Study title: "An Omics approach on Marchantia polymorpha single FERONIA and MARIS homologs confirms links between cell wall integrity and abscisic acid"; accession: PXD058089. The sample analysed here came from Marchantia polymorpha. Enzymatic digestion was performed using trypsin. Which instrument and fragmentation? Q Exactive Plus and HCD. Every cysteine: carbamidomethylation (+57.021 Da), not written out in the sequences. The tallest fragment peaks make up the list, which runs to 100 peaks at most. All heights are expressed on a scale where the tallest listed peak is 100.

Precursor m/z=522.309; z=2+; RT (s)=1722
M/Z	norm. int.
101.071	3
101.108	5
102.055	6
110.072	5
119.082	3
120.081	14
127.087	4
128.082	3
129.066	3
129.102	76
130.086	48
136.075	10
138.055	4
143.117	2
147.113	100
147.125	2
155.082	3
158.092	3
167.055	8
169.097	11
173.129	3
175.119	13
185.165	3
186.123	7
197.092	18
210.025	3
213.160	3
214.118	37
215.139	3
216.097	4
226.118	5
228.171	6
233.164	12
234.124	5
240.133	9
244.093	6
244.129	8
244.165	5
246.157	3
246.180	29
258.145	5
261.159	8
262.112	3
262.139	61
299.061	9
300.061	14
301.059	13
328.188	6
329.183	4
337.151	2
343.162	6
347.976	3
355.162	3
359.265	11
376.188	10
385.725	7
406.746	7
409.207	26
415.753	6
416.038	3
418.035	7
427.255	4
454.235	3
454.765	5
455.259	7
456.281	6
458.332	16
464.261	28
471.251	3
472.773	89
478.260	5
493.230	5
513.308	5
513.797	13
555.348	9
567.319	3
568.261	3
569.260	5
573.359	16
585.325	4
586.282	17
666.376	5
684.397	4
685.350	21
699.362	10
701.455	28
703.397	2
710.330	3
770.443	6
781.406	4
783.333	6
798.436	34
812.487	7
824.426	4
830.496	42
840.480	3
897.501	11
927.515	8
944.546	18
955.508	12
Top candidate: VNEKDVLVK, probability 0.99
Modifications: none
Molecular formula: C46H82N12O15
Matched intensity: 67%
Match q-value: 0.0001
Observed mass: 1042.603 Da
Order not shown by the fragments: none
Fragment ions:
147.113: y1
472.773: y8++
129.102: y1-H2O
130.086: y1-NH3
830.496: y7
214.118: b2
798.436: b7
246.180: y2
701.455: y6
464.261: y8-NH3++
685.350: b6
944.546: y8
197.092: b2-NH3
586.282: b5
458.332: y4
573.359: y5
513.797: precursor-NH3++
359.265: y3
897.501: b8
555.348: y5-H2O
240.133: int EK-H2O
244.129: int KD
927.515: y8-NH3
812.487: y7-H2O
186.123: a2
406.746: y7-H2O++
328.188: int DVL
244.093: int NE
343.162: b3
102.055: immonium E
415.753: y7++
228.171: y2-H2O
456.281: int KDVL
770.443: a7
258.145: int EK
101.108: immonium K
569.260: b5-NH3
781.406: b7-NH3
216.097: int NE-CO
427.255: int DVLV
213.160: int VL
471.251: b4
185.165: int VL-CO